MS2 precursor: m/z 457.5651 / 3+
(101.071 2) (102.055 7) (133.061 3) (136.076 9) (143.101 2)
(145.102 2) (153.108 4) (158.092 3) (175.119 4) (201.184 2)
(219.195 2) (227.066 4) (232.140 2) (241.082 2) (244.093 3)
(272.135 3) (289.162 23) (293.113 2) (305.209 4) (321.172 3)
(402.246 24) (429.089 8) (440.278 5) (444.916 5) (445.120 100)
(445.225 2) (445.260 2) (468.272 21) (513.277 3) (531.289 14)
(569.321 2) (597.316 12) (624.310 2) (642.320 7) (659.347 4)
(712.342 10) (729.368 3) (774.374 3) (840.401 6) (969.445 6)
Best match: (itraq8)-YEDQELGGR (99%)
Modifications: an iTRAQ 8-plex tag on the N-terminus
Elemental formula: C51[13C]7H91N16[15N]O21
Error: -3.3 ppm
Share of listed intensity explained: 56%
Cleavages seen: 8 of 8
Source protein: Tyrosine-protein kinase BAZ1B (Baz1b, A6J0E2)
Protein positions: 578-586
Observed mass: 1369.673 Da
Residues whose order the peaks leave open: none
Explained peaks:
175.119  y1
232.140  y2
289.162  y3
402.246  y4
531.289  y5
659.347  y6
774.374  y7
468.272  b1
597.316  b2
712.342  b3
840.401  b4
969.445  b5
158.092  y1-NH3
272.135  y3-NH3
513.277  y5-H2O
642.320  y6-NH3
321.172  y6-H2O++
440.278  a1
569.321  a2
244.093  int(DQ)
101.071  imm Q
102.055  imm E
136.076  imm Y
305.209  tag ion

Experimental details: Sample species: Rattus rattus. Recorded for this sample: material: INS-1E insulinoma cells; strain: INS-1E. Cleavage enzyme: trypsin. Spectra from LTQ Orbitrap Velos, fragmentation method HCD.